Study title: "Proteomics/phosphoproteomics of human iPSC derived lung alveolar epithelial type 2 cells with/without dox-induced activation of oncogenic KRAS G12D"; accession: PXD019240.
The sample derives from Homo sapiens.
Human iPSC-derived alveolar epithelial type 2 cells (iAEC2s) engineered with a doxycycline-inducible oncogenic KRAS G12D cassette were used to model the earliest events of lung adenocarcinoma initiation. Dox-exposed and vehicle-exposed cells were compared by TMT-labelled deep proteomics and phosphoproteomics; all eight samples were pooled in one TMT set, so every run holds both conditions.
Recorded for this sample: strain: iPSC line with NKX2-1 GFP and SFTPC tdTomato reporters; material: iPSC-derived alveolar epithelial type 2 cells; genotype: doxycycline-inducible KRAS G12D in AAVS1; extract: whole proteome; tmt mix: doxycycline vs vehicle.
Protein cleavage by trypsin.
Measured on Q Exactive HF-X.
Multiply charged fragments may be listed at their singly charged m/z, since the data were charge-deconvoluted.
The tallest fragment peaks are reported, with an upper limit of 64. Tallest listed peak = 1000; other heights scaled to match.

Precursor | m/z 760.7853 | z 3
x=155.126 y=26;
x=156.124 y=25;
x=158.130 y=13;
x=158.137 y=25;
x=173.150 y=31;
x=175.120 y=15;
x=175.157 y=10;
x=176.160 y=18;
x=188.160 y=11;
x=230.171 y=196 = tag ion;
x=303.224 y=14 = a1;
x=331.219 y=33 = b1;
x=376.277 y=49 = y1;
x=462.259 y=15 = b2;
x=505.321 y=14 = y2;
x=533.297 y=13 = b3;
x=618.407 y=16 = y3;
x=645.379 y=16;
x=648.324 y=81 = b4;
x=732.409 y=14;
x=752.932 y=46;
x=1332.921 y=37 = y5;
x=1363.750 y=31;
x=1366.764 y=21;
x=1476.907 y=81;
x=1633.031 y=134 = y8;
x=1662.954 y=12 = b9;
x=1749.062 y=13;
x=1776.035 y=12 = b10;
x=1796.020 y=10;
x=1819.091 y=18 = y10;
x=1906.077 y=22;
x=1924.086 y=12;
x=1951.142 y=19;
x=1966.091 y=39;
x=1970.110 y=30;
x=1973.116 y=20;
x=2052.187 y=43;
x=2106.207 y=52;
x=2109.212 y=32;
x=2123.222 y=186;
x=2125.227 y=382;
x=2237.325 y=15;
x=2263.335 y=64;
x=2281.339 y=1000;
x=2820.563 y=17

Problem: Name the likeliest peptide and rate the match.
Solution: (+229.16)-TMADGNEK(+229.16)K(+229.16)LEK(+229.16) (99%)

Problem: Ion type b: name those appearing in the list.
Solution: b1, b2, b3, b4, b9 and b10.

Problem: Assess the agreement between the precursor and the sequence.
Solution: The computed m/z is 760.7850; the error is therefore +0.5 ppm.

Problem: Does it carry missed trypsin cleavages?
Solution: n = 2; after K8 and K9.